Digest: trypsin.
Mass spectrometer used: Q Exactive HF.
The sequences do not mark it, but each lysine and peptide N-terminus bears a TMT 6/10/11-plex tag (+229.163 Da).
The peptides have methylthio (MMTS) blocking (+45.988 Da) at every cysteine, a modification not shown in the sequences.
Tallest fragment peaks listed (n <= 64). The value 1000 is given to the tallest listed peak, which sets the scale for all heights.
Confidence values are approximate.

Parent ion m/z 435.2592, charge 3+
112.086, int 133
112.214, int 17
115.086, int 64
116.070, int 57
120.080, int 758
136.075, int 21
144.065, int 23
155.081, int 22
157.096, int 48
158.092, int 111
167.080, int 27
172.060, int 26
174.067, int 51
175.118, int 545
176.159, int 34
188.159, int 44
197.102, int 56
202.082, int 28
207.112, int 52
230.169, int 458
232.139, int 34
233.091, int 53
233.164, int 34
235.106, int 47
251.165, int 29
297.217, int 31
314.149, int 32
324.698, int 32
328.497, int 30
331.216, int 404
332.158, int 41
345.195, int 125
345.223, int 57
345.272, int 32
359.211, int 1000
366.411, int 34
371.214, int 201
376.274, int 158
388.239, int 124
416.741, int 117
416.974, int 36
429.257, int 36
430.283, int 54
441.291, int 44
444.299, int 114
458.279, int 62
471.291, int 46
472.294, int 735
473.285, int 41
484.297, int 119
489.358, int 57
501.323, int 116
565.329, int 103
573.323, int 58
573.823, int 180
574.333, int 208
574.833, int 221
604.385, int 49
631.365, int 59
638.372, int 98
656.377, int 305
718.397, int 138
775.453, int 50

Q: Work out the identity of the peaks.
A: 112.09 Imm-R-NH3, 120.08 Imm-F, 158.09 y1-NH3, 175.12 y1, 207.11 SF-CO internal, 230.17 tag ion, 235.11 SF internal, 251.17 y4^2, 314.15 PSF-H2O internal, 324.70 y5^2, 331.22 y2, 332.16 PSF internal, 359.21 b1, 371.21 y3-NH3, 388.24 y3, 416.74 y7^2, 429.26 precursor-H2O^3, 444.30 a2, 472.29 b2, 473.29 y8^2, 484.30 y4-NH3, 501.32 y4, 565.33 b8^2, 631.37 y5-NH3, 638.37 b4-H2O, 656.38 b4, 718.40 y6-NH3

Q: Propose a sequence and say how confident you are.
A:
* ELPSFLGRR	0.99

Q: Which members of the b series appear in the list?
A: b1, b2, b4 and b8.

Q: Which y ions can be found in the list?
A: y1, y2, y3, y4, y5, y7 and y8.

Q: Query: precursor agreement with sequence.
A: Compared with the calculated m/z (435.2610), the error amounts to -4.1 ppm.